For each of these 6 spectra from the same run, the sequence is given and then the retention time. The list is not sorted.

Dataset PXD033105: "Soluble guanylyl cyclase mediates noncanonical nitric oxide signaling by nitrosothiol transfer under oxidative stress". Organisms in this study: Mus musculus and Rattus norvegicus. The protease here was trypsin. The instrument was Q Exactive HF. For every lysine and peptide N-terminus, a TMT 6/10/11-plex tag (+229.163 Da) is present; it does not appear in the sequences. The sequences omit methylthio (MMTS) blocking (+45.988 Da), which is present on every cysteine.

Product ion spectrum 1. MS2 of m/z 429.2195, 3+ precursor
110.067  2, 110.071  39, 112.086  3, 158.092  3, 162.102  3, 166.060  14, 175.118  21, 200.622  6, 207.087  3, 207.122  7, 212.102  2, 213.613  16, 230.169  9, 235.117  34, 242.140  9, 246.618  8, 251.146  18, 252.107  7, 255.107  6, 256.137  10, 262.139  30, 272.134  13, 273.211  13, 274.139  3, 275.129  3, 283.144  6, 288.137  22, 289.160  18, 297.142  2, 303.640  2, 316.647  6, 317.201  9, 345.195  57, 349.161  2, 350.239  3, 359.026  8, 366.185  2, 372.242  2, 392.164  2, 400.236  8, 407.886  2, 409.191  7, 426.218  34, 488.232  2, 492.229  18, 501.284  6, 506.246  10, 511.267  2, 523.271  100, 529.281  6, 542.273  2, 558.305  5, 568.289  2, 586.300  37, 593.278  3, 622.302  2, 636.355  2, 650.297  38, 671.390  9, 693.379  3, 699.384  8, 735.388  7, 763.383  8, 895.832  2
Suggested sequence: DM(ox)TGLPHNR
Reliability: 0.99
Annotation: immonium H = 110.071, immonium R-NH3 = 112.086, y1-NH3 = 158.092, y1 = 175.118, int(PH-CO) = 207.122, y3 2+ = 213.613, cleaved tag = 230.169, int(PH) = 235.117, int(HN) = 252.107, y4 2+ = 262.139, y2-NH3 = 272.134, y2 = 289.160, a1 = 317.201, b1 = 345.195, int(PHN) = 349.161, parent-CH4SO 3+ = 407.886, y3-NH3 = 409.191, y3 = 426.218, b2 = 492.229, y4-NH3 = 506.246, y4 = 523.271, b3-CH4SO = 529.281, b4-CH4SO = 586.300, b3 = 593.278, a4 = 622.302, y5 = 636.355, b4 = 650.297, y6 = 693.379, b5-CH4SO = 699.384, a5 = 735.388, b5 = 763.383
RT (min): 43.0

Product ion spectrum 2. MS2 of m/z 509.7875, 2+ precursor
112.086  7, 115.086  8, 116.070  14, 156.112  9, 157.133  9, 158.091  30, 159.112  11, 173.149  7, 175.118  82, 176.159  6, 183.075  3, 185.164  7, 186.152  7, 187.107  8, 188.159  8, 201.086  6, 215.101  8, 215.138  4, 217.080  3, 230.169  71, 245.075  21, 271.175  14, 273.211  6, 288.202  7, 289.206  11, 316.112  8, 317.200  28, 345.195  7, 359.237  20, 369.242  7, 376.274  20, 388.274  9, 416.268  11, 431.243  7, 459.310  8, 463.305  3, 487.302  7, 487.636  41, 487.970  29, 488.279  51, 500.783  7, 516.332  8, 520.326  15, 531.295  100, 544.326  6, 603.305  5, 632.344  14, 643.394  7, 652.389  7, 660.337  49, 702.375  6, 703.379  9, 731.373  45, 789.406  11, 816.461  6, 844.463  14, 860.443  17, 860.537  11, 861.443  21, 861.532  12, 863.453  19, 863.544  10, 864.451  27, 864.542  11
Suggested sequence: SVDEALR
Reliability: 0.99
Annotation: immonium R-NH3 = 112.086, y1-NH3 = 158.091, y1 = 175.118, int(EA-H2O) = 183.075, int(VD-CO) = 187.107, int(EA) = 201.086, int(VD) = 215.101, int(DE-CO) = 217.080, cleaved tag = 230.169, int(DE) = 245.075, y2-NH3 = 271.175, y2 = 288.202, a1 = 289.206, int(DEA) = 316.112, b1 = 317.200, y3 = 359.237, a2 = 388.274, b2 = 416.268, y4 = 488.279, parent-H2O 2+ = 500.783, b3 = 531.295, y5 = 603.305, a4 = 632.344, b4 = 660.337, y6 = 702.375, a5 = 703.379, b5 = 731.373, a6 = 816.461, b6 = 844.463
RT (min): 79.0

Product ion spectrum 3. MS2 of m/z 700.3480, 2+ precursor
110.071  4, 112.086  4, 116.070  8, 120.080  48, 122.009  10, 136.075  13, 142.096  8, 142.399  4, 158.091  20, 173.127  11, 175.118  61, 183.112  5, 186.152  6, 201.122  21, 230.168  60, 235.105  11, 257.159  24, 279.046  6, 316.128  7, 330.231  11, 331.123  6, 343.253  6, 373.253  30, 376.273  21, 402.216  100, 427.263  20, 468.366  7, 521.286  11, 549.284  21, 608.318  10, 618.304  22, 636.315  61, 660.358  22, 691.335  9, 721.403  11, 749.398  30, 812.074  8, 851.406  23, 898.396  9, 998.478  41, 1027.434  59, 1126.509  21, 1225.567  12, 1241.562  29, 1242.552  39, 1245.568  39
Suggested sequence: GDFSLCEVVR
Reliability: 0.99
Annotation: immonium R-NH3 = 112.086, immonium F = 120.080, y1-NH3 = 158.091, int(SL-CO) = 173.127, y1 = 175.118, int(SL-H2O) = 183.112, int(SL) = 201.122, cleaved tag = 230.168, int(FS) = 235.105, y2-NH3 = 257.159, int(CE) = 279.046, y3 = 373.253, b2 = 402.216, a3 = 521.286, b3 = 549.284, a4 = 608.318, b4-H2O = 618.304, b4 = 636.315, parent-H2O 2+ = 691.335, a5 = 721.403, b5 = 749.398, y7 = 851.406, b6 = 898.396, y8 = 998.478, b7 = 1027.434, b8 = 1126.509, b9 = 1225.567
RT (min): 168.1

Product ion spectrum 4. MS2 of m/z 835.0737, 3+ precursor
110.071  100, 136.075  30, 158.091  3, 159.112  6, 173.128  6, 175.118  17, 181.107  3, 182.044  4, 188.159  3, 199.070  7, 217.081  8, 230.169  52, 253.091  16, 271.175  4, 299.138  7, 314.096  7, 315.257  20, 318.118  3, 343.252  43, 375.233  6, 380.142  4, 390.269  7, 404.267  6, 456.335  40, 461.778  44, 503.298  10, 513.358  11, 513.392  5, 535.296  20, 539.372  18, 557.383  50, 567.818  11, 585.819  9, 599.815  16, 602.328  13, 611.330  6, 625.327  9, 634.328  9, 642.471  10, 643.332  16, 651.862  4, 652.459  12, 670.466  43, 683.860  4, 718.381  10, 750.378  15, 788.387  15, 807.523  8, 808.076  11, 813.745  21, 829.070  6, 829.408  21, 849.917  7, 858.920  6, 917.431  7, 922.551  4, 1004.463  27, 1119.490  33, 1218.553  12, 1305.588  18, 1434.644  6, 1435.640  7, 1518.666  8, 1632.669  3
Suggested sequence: LITLHDM(ox)ESVDSEYYSSLR
Reliability: 0.99
Annotation: immonium H = 110.071, immonium Y = 136.075, y1-NH3 = 158.091, y1 = 175.118, int(ES-H2O) = 199.070, int(ES) = 217.081, cleaved tag = 230.169, int(HD) = 253.091, y2-NH3 = 271.175, a1 = 315.257, b1 = 343.252, y3 = 375.233, int(SEY) = 380.142, b5 2+ = 404.267, b2 = 456.335, b6 2+ = 461.778, b7 2+ = 535.296, b3-H2O = 539.372, b3 = 557.383, b8 2+ = 599.815, y5 = 625.327, b9-H2O 2+ = 634.328, a4 = 642.471, b9 2+ = 643.332, b4-H2O = 652.459, b4 = 670.466, b10-H2O 2+ = 683.860, b11 2+ = 750.378, y6 = 788.387, b5 = 807.523, parent-CH4SO 3+ = 813.745, parent-H2O 3+ = 829.070, y7 = 917.431, b6 = 922.551, y8 = 1004.463, y9 = 1119.490, y10 = 1218.553, y11 = 1305.588
RT (min): 158.7

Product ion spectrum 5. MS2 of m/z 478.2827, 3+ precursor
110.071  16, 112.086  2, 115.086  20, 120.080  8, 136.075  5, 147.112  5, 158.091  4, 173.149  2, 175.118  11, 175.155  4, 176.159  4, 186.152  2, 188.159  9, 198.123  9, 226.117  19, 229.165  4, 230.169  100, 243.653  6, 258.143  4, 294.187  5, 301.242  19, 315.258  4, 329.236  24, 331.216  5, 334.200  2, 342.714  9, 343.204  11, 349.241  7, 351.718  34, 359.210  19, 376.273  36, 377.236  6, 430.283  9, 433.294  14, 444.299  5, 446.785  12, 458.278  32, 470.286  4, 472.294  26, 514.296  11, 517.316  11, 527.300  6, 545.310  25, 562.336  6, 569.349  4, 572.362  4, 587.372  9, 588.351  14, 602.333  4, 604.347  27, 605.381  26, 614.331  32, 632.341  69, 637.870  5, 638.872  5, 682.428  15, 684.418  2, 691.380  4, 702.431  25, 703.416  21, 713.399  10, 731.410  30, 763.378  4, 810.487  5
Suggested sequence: VESSVPQTK
Reliability: 0.99
Annotation: int(PQ-CO) = 198.123, int(PQ) = 226.117, cleaved tag = 230.169, y3-H2O 2+ = 294.187, a1 = 301.242, b1 = 329.236, y4-H2O 2+ = 342.714, y4-NH3 2+ = 343.204, y4 2+ = 351.718, y1 = 376.273, a2 = 430.283, b2 = 458.278, a3 = 517.316, b3-H2O = 527.300, b3 = 545.310, y3-H2O = 587.372, y3-NH3 = 588.351, a4 = 604.347, y3 = 605.381, b4-H2O = 614.331, b4 = 632.341, y4-H2O = 684.418, y4 = 702.431, a5 = 703.416, b5-H2O = 713.399, b5 = 731.410
RT (min): 88.8

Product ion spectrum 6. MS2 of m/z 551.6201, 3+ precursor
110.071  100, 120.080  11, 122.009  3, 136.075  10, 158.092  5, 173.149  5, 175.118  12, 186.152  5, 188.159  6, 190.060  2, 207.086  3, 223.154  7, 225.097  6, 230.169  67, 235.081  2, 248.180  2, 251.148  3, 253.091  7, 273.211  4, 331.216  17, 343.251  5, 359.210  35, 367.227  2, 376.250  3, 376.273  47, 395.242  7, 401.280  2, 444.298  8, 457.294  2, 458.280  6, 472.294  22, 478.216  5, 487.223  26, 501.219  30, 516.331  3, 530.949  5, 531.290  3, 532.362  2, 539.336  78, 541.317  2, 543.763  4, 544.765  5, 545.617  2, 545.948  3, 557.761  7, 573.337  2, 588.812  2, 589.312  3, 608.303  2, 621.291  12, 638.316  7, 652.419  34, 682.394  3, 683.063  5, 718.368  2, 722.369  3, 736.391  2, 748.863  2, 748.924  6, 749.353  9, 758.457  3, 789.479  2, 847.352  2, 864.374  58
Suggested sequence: EICQDHLYK
Reliability: 0.99
Annotation: immonium H = 110.071, immonium Y = 136.075, int(HL-CO) = 223.154, int(DH-CO) = 225.097, cleaved tag = 230.169, int(HL) = 251.148, int(DH) = 253.091, a1 = 331.216, b1 = 359.210, y1 = 376.273, y4 2+ = 395.242, a2 = 444.298, b2 = 472.294, b6 2+ = 501.219, y2 = 539.336, parent-H2O 3+ = 545.617, parent-NH3 3+ = 545.948, b7 2+ = 557.761, b3 = 621.291, y3 = 652.419, b4 = 749.353, y4 = 789.479, b5-NH3 = 847.352, b5 = 864.374
RT (min): 123.7